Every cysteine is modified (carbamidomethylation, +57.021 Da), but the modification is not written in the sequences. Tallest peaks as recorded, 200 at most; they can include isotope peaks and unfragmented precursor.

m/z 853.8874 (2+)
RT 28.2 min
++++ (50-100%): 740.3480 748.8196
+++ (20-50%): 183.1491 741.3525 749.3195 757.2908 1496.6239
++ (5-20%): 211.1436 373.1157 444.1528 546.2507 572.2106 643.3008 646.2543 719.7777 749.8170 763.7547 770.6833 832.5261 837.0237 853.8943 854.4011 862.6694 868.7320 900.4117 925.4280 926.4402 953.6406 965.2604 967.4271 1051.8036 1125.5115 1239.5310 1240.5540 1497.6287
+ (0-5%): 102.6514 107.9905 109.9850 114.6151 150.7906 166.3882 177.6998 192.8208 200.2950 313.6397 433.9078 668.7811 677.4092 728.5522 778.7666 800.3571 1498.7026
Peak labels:
740.3480 → y6
748.8196 → y13^2
749.3195 → y13^2 isotope
741.3525 → y6 isotope
1496.6239 → y13
183.1491 → a2
925.4280 → y8
643.3008 → y5
444.1528 → PCDA internal
1497.6287 → y13 isotope
373.1157 → PCD internal
572.2106 → PCDAQ internal
749.8170 → y13^2 2nd isotope
967.4271 → b9
211.1436 → b2
Shortlist:
- PLPCDAQGQPPPCNR: 0.90
Chemical formula: C70H111N23O23S2
Cleavages seen: 4 of 14
From protein: Mucin-5B (MUC5B, Q9HC84)
Location: 5448-5462
Protein's organism: Homo sapiens
Residues whose order the peaks leave open: P1-L2, P3-Q7, G8-Q9, P11-R15

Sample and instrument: Species: Homo sapiens. Enzyme used for proteolysis: trypsin. The data were collected using HCD fragmentation.